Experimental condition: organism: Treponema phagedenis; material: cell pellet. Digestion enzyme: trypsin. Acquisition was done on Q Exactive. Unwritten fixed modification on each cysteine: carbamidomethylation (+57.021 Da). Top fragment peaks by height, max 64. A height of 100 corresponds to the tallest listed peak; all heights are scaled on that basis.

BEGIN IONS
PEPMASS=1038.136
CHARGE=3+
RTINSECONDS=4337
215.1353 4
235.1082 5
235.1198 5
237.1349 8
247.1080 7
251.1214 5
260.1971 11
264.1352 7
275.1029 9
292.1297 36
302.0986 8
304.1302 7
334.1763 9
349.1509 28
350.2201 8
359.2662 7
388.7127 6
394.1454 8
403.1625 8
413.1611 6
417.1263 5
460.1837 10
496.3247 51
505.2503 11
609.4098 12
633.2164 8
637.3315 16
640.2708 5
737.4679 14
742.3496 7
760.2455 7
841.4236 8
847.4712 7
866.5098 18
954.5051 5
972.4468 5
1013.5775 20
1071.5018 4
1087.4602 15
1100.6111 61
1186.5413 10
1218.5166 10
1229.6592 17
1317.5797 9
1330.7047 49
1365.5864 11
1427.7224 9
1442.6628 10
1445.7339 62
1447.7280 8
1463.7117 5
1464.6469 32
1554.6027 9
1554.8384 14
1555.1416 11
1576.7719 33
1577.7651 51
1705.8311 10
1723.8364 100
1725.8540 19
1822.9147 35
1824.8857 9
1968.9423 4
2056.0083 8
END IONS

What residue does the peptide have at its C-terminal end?
K = lysine.

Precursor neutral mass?
Neutral mass: 3111.386 Da; formula: (m/z − 1.00728) × 3.

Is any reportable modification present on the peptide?
Negative.

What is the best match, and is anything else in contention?
GQYQYDDGESFVFMDTESFEQIHVLK
Est. probability: 99%

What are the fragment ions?
1723.8364,y14
1445.7339,y12
1100.6111,y9
496.3247,y4
1577.7651,y13 iso1
1330.7047,y11
292.1297,internal-QY
1822.9147,y15
1576.7719,y13
349.1509,b3
1013.5775,y8
866.5098,y7
1229.6592,y10
737.4679,y6
609.4098,y5
260.1971,y2
460.1837,b4-NH3
1705.8311,y14-H2O
1427.7224,y12-H2O
334.1763,internal-SFV
302.0986,internal-DGE
350.2201,internal-IHV
237.1349,internal-HV
394.1454,internal-FMD
359.2662,y3
264.1352,internal-QY-CO
417.1263,internal-DDGE
235.1082,internal-SF
640.2708,b5